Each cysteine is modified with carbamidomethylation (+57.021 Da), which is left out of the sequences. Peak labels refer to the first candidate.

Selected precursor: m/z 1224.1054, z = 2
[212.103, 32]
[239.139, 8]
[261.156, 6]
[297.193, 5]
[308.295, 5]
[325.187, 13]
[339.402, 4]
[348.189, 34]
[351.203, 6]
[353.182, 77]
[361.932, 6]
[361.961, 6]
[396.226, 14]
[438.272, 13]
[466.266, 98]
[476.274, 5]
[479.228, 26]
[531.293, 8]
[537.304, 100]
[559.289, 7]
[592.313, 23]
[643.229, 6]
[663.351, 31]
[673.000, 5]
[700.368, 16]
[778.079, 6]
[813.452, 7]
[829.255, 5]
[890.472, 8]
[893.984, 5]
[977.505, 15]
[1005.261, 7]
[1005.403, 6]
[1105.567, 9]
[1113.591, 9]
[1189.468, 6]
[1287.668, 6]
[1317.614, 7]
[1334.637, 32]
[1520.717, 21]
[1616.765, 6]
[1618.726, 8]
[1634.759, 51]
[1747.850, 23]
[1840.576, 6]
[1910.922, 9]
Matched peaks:
- 261.156: y2
- 348.189: y3
- 479.228: y4
- 592.313: y5
- 663.351: y6
- 890.472: y8
- 977.505: y9
- 1105.567: y10
- 1334.637: y12
- 1520.717: y13
- 1634.759: y14
- 1747.850: y15
- 1910.922: y16
- 239.139: b2
- 353.182: b3
- 466.266: b4
- 537.304: b5
- 700.368: b6
- 813.452: b7
- 1317.614: y12-NH3
- 1616.765: y14-H2O
- 325.187: a3
- 438.272: a4
- 212.103: int(PN)
- 396.226: int(PNLA)
- 559.289: int(PNLAY)
Peptide: [Formyl]-IPNLAYINWNDQSNLALMSNK
Probability: 90%
Alternatives: none close
Modified residues: formylation on the N-terminus | Formula: C108H167N29O34S | Calculated monoisotopic mass: 2446.1951 Da | Explained intensity: 85% | Cleavages seen: 16 of 20 | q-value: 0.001 | From protein: Nucleoporin NUP82 (NUP82, P40368) | Organism: Saccharomyces cerevisiae | Neutral mass: 2446.196 Da | Order taken from the database: I1-P2, N10-D11, N14-L15, N20-K21

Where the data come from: Organism(s): Saccharomyces cerevisiae. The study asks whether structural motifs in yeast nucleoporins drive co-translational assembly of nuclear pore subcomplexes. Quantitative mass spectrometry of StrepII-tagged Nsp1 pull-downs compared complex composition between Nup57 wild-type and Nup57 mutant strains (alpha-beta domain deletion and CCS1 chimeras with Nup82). Experimental condition: material: affinity pull-down eluate. Digestion protease: trypsin. Spectra were acquired on Orbitrap Fusion Lumos. Note that fragments of known charge are reported as if singly charged.